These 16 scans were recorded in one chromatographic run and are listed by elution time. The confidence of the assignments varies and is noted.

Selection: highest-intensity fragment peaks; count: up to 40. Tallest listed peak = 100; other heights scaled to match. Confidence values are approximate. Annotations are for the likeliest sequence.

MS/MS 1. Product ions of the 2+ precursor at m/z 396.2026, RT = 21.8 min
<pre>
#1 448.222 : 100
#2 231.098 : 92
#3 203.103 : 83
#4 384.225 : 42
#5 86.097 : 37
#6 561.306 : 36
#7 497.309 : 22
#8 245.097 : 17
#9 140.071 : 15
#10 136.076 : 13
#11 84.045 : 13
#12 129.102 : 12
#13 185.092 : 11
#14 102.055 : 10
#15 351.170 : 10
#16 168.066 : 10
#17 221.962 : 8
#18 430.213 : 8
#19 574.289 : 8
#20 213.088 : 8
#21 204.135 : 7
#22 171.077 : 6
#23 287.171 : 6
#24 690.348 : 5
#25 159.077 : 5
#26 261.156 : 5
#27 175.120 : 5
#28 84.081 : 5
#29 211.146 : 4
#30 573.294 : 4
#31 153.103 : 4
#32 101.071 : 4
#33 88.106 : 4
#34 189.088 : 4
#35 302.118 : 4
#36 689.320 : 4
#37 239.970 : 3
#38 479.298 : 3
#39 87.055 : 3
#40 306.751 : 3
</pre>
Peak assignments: 204.135 y2 | 351.170 y3 | 448.222 y4 | 561.306 y5 | 690.348 y6 | 231.098 b2 | 129.102 y1-H2O | 287.171 y3-CH4SO | 384.225 y4-CH4SO | 430.213 y4-H2O | 497.309 y5-CH4SO | 213.088 b2-H2O | 203.103 a2 | 211.146 IP internal | 245.097 PM[+15.9949] internal | 302.118 PM[+15.9949]G internal | 84.045 immonium E-H2O | 84.081 immonium K-NH3 | 86.097 immonium L/I | 102.055 immonium E
Peptide call: TEIPM[+15.9949]GK
Confidence: very high, 99%
Molecular formula: C33H58N8O12S
Precursor error: +1.5 ppm
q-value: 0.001
Organism: Homo sapiens

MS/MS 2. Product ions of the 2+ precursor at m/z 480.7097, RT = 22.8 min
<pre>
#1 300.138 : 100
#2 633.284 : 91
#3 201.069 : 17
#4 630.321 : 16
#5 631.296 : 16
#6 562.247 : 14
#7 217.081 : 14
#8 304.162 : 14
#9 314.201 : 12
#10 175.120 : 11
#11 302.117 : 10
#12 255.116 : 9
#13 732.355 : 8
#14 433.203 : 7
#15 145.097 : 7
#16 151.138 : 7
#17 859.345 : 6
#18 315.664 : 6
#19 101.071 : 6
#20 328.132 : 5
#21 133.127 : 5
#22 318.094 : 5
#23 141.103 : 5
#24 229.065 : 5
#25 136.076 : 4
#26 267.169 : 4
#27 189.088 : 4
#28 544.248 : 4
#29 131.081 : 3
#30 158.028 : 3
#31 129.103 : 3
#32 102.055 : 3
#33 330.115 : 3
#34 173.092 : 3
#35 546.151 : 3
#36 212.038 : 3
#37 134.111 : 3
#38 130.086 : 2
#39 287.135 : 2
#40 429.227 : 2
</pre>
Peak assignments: 175.120 y1 | 304.162 y2 | 433.203 y3 | 562.247 y4 | 633.284 y5 | 732.355 y6 | 328.132 b2 | 287.135 y2-NH3 | 201.069 a1 | 300.138 a2 | 102.055 immonium E
Peptide call: C[+125.0477]VAEEER
Confidence: high, 90%
Organism: Homo sapiens

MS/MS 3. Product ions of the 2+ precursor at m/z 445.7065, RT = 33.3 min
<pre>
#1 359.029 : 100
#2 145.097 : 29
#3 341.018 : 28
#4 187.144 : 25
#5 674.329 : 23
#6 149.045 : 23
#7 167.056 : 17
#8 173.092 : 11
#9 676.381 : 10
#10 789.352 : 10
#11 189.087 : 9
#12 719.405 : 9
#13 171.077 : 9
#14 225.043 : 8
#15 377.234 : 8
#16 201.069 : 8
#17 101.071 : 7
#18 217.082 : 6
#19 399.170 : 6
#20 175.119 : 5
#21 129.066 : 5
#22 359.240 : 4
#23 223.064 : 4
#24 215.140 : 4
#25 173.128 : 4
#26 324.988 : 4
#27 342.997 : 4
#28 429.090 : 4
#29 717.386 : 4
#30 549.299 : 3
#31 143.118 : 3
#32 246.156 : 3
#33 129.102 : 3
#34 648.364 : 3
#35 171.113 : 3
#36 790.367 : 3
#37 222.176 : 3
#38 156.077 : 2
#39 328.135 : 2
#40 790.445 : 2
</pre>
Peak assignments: 175.119 y1 | 246.156 y2 | 359.240 y3 | 674.329 y5 | 789.352 y6 | 217.082 b2 | 189.087 a2
Peptide call: TDC[+125.0477]SLAR
Confidence: high, 90%
Organism: Homo sapiens

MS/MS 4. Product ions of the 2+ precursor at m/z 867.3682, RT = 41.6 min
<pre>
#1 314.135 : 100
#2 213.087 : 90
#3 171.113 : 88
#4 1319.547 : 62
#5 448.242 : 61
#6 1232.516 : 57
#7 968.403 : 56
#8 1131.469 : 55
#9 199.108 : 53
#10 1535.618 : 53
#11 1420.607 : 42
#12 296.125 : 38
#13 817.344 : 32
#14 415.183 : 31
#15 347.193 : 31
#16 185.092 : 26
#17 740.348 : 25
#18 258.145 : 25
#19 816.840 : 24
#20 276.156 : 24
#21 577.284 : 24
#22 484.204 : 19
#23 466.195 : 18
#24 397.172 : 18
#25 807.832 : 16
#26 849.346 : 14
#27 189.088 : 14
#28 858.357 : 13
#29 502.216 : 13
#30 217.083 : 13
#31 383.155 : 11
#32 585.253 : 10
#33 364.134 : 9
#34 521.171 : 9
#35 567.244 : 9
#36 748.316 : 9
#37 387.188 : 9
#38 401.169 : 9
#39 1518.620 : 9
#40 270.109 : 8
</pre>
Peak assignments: 276.156 y2 | 347.193 y3 | 448.242 y4 | 577.284 y5 | 740.348 y6 | 968.403 y7 | 1131.469 y8 | 1232.516 y9 | 1319.547 y10 | 1420.607 y11 | 1535.618 y12 | 816.840 y13++ | 199.108 b2 | 314.135 b3 | 415.183 b4 | 502.216 b5 | 258.145 y2-H2O | 807.832 y13-H2O++ | 296.125 b3-H2O | 397.172 b4-H2O | 484.204 b5-H2O | 585.253 b6-H2O | 748.316 b7-H2O | 171.113 a2 | 387.188 a4 | 858.357 p-H2O++ | 185.092 PD-CO internal | 189.088 TS internal | 213.087 PD internal | 217.083 DT internal | 401.169 PDTS internal | 521.171 C[+125.0477]YE internal | 817.344 y13++ isotope
Peptide call: TPDTSTYC[+125.0477]YETAEK
Confidence: high, 90%
Organism: Homo sapiens

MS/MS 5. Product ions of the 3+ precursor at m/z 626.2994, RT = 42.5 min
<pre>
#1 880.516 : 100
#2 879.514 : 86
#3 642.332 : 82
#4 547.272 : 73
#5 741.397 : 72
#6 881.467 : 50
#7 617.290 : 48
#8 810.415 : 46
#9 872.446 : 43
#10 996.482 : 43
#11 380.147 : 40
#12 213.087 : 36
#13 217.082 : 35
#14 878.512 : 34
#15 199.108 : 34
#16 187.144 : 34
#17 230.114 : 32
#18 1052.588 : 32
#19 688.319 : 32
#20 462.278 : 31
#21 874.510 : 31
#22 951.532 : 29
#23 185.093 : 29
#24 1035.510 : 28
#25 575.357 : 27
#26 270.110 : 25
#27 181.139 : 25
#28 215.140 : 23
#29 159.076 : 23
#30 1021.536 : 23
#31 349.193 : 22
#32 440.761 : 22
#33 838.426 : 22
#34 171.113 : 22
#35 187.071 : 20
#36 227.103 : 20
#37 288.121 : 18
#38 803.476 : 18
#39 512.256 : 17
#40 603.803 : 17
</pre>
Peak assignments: 688.319 y9++ | 187.071 b2 | 288.121 b3 | 270.110 b3-H2O | 159.076 a2
Peptide call: ADTLTPEEC[+125.0477]QQFKK[+114.0429]
Confidence: low, 50%
Could also be: ADTLTPEEC[+125.0477]QQFK[+114.0429]K [very low, 10%]; something unlisted [low, 40%]

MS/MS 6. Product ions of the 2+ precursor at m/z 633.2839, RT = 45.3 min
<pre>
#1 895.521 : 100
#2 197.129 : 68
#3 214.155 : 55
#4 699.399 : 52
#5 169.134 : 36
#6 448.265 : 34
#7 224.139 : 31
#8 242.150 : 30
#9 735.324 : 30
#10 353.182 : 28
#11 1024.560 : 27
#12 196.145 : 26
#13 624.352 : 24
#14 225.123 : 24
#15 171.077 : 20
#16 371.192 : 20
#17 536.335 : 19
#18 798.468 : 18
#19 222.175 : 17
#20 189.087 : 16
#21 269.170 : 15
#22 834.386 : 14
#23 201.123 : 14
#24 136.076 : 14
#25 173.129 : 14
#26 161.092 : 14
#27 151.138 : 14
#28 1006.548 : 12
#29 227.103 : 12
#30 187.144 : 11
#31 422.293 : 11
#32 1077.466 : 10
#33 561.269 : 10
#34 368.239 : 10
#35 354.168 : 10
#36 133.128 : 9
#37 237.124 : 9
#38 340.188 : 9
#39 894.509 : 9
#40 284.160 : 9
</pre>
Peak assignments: 735.324 y5 | 834.386 y6 | 1077.466 y8 | 189.087 b2 | 171.077 b2-H2O | 161.092 a2
Peptide call: TSDQVANFC[+125.0477]R
Confidence: high, 90%
Organism: Homo sapiens

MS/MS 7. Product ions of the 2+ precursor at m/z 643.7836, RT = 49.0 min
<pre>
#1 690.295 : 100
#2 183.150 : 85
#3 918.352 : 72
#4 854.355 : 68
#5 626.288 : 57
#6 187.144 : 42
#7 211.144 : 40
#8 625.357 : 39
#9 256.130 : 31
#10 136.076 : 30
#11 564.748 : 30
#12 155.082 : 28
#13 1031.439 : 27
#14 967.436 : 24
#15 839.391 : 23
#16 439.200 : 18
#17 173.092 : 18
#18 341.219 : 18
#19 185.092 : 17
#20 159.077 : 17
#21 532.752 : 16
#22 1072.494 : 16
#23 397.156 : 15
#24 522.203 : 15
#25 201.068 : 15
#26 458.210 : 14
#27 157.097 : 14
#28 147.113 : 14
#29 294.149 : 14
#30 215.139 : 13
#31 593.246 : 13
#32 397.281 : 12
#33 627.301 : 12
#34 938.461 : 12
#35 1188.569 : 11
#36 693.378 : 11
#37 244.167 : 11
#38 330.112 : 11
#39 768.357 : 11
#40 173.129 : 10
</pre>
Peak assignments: 147.113 y1 | 294.149 y2 | 522.203 y3 | 593.246 y4 | 690.295 y5 | 918.352 y6 | 1031.439 y7 | 564.748 y8++ | 159.077 b2 | 256.130 b3 | 458.210 y3-CH4SO | 854.355 y6-CH4SO | 967.436 y7-CH4SO | 532.752 y8-CH4SO++ | 397.156 C[+125.0477]PA internal | 439.200 PLC[+125.0477] internal
Peptide call: TGPLC[+125.0477]PAC[+125.0477]M[+15.9949]K
Confidence: high, 90%
Organism: Homo sapiens

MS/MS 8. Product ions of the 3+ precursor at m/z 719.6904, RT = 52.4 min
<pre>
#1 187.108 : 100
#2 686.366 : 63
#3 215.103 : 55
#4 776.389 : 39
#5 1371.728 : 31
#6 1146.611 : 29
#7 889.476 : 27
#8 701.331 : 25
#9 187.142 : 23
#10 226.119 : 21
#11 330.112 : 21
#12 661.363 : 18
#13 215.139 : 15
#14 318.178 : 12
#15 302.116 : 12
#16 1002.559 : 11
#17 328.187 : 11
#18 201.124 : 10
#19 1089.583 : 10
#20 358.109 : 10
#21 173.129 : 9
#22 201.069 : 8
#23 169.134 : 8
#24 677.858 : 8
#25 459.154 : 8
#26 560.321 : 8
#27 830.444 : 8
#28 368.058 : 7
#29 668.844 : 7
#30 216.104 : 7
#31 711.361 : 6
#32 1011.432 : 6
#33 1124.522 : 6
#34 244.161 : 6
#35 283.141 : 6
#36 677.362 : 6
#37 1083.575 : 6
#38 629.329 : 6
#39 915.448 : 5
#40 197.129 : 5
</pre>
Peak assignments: 318.178 y3 | 560.321 y4 | 661.363 y5 | 776.389 y6 | 889.476 y7 | 1002.559 y8 | 1089.583 y9 | 1146.611 y10 | 1371.728 y12 | 686.366 y12++ | 915.448 y15++ | 215.103 b2 | 328.187 b3 | 629.329 y11-NH3++ | 677.362 y12-H2O++ | 677.858 y12-NH3++ | 187.108 a2 | 173.129 SL-CO internal | 187.142 IT-CO internal | 197.129 IT-H2O internal | 201.124 SL internal | 215.139 IT internal | 226.119 PQ internal | 283.141 PQG internal | 302.116 TC[+125.0477]-CO internal | 330.112 TC[+125.0477] internal | 358.109 C[+125.0477]E internal | 459.154 TC[+125.0477]E internal | 216.104 b2 isotope
Peptide call: DVITC[+125.0477]EPQGSLIDTK[+114.0429]GNK
Confidence: high, 90%
Organism: Homo sapiens

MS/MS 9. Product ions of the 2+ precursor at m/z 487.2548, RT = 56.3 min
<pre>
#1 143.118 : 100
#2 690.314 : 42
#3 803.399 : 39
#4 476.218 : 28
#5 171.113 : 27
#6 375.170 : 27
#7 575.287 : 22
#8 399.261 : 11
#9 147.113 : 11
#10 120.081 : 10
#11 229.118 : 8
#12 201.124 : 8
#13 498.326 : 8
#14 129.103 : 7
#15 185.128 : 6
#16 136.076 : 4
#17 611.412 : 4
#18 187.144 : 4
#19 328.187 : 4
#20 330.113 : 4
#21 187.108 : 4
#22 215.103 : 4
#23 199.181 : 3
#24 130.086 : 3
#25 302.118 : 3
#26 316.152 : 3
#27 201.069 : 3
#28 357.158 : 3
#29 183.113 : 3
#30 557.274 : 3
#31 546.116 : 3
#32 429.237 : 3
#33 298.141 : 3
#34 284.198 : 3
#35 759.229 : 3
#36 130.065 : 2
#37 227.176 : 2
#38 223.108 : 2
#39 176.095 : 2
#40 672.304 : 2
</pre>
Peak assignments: 147.113 y1 | 375.170 y2 | 476.218 y3 | 575.287 y4 | 690.314 y5 | 803.399 y6 | 171.113 b2 | 284.198 b3 | 129.103 y1-H2O | 130.086 y1-NH3 | 357.158 y2-H2O | 557.274 y4-H2O | 672.304 y5-H2O | 143.118 a2 | 183.113 VT-H2O internal | 187.108 DV-CO internal | 199.181 LL-CO internal | 201.124 VT internal | 215.103 DV internal | 227.176 LL internal | 229.118 LD internal | 298.141 DVT-H2O internal | 302.118 TC[+125.0477]-CO internal | 316.152 DVT internal | 328.187 LDV internal | 330.113 TC[+125.0477] internal | 429.237 LDVT internal
Peptide call: GLLDVTC[+125.0477]K
Confidence: high, 90%
Organism: Homo sapiens

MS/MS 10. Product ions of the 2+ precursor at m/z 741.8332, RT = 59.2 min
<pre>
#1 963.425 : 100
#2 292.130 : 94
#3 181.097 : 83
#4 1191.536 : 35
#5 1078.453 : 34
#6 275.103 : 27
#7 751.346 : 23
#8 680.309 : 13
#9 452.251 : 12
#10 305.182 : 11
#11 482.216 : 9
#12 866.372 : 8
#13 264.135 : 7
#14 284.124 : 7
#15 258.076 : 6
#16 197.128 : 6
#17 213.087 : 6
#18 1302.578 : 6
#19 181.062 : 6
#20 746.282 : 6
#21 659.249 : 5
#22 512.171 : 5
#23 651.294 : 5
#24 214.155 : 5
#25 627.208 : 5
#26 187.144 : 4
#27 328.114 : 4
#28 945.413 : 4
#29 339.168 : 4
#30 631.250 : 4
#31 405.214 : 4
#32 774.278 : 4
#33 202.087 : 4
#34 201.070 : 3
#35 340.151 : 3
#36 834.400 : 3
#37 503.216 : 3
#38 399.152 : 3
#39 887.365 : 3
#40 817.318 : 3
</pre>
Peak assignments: 305.182 y3 | 452.251 y4 | 680.309 y5 | 751.346 y6 | 866.372 y7 | 963.425 y8 | 482.216 y8++ | 1078.453 y9 | 1191.536 y10 | 292.130 b2 | 405.214 b3 | 945.413 y8-H2O | 1302.578 y11-NH3 | 651.294 y11-H2O++ | 275.103 b2-NH3 | 503.216 b4-NH3 | 264.135 a2 | 213.087 DP internal | 284.124 PDA internal | 328.114 DPD internal | 399.152 DPDA internal | 659.249 PDAC[+125.0477]F internal | 746.282 PDAC[+125.0477]FS internal
Peptide call: YQIDPDAC[+125.0477]FSAK
Confidence: high, 90%
Organism: Homo sapiens

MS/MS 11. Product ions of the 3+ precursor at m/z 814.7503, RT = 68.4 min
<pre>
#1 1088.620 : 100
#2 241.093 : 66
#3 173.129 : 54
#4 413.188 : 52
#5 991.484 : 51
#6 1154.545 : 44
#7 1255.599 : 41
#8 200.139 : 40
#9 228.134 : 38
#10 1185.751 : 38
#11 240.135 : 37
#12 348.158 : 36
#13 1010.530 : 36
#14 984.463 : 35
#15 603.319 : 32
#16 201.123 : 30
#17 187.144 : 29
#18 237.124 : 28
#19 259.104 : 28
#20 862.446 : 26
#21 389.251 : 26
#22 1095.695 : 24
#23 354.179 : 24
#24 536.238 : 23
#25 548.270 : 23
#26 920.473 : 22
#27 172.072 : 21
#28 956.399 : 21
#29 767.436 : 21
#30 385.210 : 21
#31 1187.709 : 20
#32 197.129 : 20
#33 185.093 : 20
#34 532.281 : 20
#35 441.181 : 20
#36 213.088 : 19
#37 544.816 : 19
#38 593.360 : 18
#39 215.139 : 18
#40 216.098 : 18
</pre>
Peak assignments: 389.251 y2 | 1095.695 y9 | 767.436 y13++ | 172.072 b2 | 259.104 b3 | 241.093 b3-H2O | 354.179 b4-H2O
Peptide call: NGSLPDC[+125.0477]PPPEDPAIAQLLKK[+114.0429]
Confidence: moderate, 65%
Could also be: NGSLPDC[+125.0477]PPPEDPAIAQLLK[+114.0429]K [very low, 25%]
Organism: Homo sapiens

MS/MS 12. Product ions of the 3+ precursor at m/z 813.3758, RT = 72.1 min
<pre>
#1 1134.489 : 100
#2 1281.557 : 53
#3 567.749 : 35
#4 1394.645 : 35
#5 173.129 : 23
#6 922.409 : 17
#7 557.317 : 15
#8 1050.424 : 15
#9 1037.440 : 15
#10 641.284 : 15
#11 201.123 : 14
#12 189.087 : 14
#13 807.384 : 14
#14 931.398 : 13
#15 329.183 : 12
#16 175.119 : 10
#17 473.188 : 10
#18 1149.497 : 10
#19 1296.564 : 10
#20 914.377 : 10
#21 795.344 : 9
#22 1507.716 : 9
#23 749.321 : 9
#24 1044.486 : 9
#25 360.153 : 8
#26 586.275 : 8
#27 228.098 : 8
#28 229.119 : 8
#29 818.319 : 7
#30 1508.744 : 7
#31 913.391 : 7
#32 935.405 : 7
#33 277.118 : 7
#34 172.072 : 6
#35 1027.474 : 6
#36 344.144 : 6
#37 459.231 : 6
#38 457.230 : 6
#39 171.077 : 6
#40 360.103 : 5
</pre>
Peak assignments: 175.119 y1 | 807.384 y5 | 922.409 y6 | 1037.440 y7 | 1134.489 y8 | 567.749 y8++ | 1281.557 y9 | 641.284 y9++ | 1394.645 y10 | 1507.716 y11 | 189.087 b2 | 360.153 b4 | 818.319 b8 | 931.398 b9 | 1044.486 b10 | 171.077 b2-H2O | 228.098 b3-H2O | 913.391 b9-H2O | 914.377 b9-NH3 | 172.072 GN internal | 201.123 VE-CO internal | 229.119 VE internal | 277.118 EF internal | 344.144 VED internal | 360.103 EDD internal | 457.230 DDLI internal | 473.188 EDDL internal
Peptide call: TSGNVEDDLIIFPDDC[+125.0477]EFKR
Confidence: high, 90%
Organism: Homo sapiens

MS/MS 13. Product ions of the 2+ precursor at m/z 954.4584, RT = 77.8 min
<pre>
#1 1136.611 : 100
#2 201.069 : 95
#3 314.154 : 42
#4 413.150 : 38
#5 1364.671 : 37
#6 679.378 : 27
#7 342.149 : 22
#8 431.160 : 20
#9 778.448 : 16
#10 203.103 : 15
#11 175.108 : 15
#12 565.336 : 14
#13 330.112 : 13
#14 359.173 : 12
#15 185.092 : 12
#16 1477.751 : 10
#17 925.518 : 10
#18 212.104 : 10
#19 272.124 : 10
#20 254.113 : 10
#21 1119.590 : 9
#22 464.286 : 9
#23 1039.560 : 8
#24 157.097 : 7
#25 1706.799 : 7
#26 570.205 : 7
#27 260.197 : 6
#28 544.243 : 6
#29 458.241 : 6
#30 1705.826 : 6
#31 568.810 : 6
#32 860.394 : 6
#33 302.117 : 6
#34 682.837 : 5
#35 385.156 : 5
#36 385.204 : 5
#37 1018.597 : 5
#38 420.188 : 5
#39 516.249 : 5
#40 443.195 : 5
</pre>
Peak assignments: 260.197 y2 | 464.286 y4 | 565.336 y5 | 679.378 y6 | 778.448 y7 | 925.518 y8 | 1039.560 y9 | 1136.611 y10 | 568.810 y10++ | 1364.671 y11 | 682.837 y11++ | 1477.751 y12 | 203.103 b2 | 431.160 b3 | 544.243 b4 | 1119.590 y10-NH3 | 185.092 b2-H2O | 413.150 b3-H2O | 175.108 a2 | 516.249 a4 | 212.104 PN internal | 302.117 TC[+125.0477]-CO internal | 314.154 C[+125.0477]L-CO internal | 330.112 TC[+125.0477] internal | 342.149 C[+125.0477]L internal | 359.173 PNF internal | 420.188 NTGF internal | 443.195 TC[+125.0477]L internal | 458.241 PNFV internal | 570.205 C[+125.0477]LC[+125.0477] internal
Peptide call: TTC[+125.0477]LC[+125.0477]PNFVNTGFIK
Confidence: high, 90%
Organism: Homo sapiens

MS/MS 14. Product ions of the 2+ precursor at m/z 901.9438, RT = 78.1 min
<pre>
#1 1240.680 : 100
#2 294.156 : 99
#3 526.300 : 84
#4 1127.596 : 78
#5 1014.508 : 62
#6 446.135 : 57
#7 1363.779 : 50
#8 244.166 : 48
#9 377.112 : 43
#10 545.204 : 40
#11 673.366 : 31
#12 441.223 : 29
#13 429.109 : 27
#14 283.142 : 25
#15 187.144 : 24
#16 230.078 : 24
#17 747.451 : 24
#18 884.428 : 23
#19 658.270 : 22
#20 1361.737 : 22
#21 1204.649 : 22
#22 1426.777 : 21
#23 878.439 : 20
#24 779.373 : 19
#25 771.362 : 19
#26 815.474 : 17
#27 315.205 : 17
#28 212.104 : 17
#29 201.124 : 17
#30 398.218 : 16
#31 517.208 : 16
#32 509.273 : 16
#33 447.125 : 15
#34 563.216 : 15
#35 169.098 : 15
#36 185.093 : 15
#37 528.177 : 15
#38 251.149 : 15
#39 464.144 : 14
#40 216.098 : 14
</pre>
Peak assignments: 244.166 y2 | 315.205 y3 | 526.300 y5 | 673.366 y6 | 1014.508 y8 | 1127.596 y9 | 1240.680 y10 | 1426.777 y12 | 230.078 b2 | 377.112 b3 | 464.144 b4 | 563.216 b5 | 509.273 y5-NH3 | 446.135 b4-H2O | 545.204 b5-H2O | 771.362 b7-H2O | 169.098 AP internal | 212.104 PN internal | 283.142 PNA internal
Peptide call: DNM[+15.9949]SVILIC[+125.0477]FPNAPK
Confidence: high, 90%
Organism: Homo sapiens

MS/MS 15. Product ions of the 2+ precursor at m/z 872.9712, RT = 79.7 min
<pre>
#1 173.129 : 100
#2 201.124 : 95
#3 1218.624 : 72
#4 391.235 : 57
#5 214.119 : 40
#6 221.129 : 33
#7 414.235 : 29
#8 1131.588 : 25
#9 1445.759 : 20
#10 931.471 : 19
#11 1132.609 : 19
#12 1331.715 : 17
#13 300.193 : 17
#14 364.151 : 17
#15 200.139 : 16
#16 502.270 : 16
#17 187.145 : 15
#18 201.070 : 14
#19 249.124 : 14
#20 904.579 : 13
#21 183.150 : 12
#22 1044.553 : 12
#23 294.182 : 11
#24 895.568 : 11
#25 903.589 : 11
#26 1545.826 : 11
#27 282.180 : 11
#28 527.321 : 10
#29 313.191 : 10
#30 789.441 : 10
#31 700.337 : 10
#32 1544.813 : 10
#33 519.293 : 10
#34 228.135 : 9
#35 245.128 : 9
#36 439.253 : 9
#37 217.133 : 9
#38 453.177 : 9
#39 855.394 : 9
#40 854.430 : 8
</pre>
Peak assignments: 294.182 y2 | 391.235 y3 | 519.293 y4 | 931.471 y7 | 1044.553 y8 | 1131.588 y9 | 1218.624 y10 | 1331.715 y11 | 1445.759 y12 | 1544.813 y13 | 201.124 b2 | 300.193 b3 | 414.235 b4 | 527.321 b5 | 502.270 y4-NH3 | 282.180 b3-H2O | 173.129 a2 | 200.139 NI-CO internal | 214.119 VN internal | 217.133 PF-CO internal | 228.135 NI internal | 245.128 PF internal | 1545.826 y13 isotope
Peptide call: TVVNISSLC[+125.0477]ALQPFK
Confidence: high, 90%
Organism: Homo sapiens

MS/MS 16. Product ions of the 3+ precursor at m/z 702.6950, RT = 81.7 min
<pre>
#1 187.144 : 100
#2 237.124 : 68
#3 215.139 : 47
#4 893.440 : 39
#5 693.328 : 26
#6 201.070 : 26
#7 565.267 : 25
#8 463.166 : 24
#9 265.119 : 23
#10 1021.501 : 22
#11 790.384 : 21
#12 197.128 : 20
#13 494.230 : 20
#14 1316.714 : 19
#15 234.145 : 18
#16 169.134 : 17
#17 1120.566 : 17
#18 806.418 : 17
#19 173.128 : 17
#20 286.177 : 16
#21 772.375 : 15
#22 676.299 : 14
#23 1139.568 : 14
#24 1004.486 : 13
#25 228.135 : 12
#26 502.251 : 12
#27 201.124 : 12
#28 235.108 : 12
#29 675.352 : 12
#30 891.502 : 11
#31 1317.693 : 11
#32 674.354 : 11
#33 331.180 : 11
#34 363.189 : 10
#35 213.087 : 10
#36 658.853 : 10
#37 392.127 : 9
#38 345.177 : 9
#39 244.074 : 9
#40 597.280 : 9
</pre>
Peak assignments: 234.145 y2 | 363.189 y3 | 494.230 y4 | 565.267 y5 | 693.328 y6 | 806.418 y7 | 893.440 y8 | 1021.501 y9 | 1120.566 y10 | 658.853 y12++ | 215.139 b2 | 286.177 b3 | 790.384 b6 | 345.177 y3-H2O | 676.299 y6-NH3 | 1004.486 y9-NH3 | 502.251 y9-H2O++ | 197.128 b2-H2O | 772.375 b6-H2O | 187.144 a2 | 173.128 SL-CO internal | 201.124 SL internal | 228.135 VQ internal | 235.108 AY internal | 392.127 YC[+125.0477] internal | 463.166 AYC[+125.0477] internal
Peptide call: TLAYC[+125.0477]IPVVQSLQAMESK
Confidence: high, 90%
Organism: Homo sapiens

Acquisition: Sample source (organism): Homo sapiens. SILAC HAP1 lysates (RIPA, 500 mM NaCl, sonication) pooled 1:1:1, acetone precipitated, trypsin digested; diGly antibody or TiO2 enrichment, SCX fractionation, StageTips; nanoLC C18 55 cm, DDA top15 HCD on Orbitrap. Recorded for this sample: strain: HAP1; material: cells; dose: 5 µM; time: 4 hours; extract: diGly (ubiquitin remnant) peptide enrichment. The proteins had been digested by trypsin. The peptide ions were fragmented by HCD; the mass spectrometer was Q Exactive Plus.